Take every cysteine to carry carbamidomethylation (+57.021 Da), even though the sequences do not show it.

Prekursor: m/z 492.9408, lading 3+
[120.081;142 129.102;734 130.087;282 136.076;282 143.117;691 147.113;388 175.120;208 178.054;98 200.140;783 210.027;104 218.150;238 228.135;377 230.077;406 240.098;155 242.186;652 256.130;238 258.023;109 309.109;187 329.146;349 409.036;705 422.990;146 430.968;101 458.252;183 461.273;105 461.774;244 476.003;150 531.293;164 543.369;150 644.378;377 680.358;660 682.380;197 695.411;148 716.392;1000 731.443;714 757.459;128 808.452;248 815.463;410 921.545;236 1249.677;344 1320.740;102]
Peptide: NLDNVIKYEGIAK - 0.99
Chemical formula: C66H109N17O21
Share of listed intensity explained: 39%
Backbone bonds with an ion: 6 of 12
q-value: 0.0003
Stretches of unproven order: N1-L2, D3-V5, Y8-I11
Peak annotations:
* 129.102 = y1-H2O+
* 130.087 = y1-NH3+
* 136.076 = imm Y
* 147.113 = y1+
* 200.140 = a2+
* 218.150 = y2+
* 228.135 = b2+
* 329.146 = internal DNV
* 461.273 = y8++
* 680.358 = y6+
* 808.452 = y7+
* 921.545 = y8+
* 1249.677 = y11+

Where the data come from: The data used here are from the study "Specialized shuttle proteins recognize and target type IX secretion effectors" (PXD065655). Material from Flavobacterium johnsoniae was analysed. Experimental condition: strain: CJ1827 (streptomycin-resistant derivative of ATCC 17061); material: cell lysate; medium: Casitone Yeast Extract (CYE); extract: anti-GFP co-immunoprecipitation after DSSO cross-linking. Peptides were produced with trypsin as the protease. Recorded on Q Exactive Plus. Fragments with a clear isotope pattern were recalculated as singly charged ions.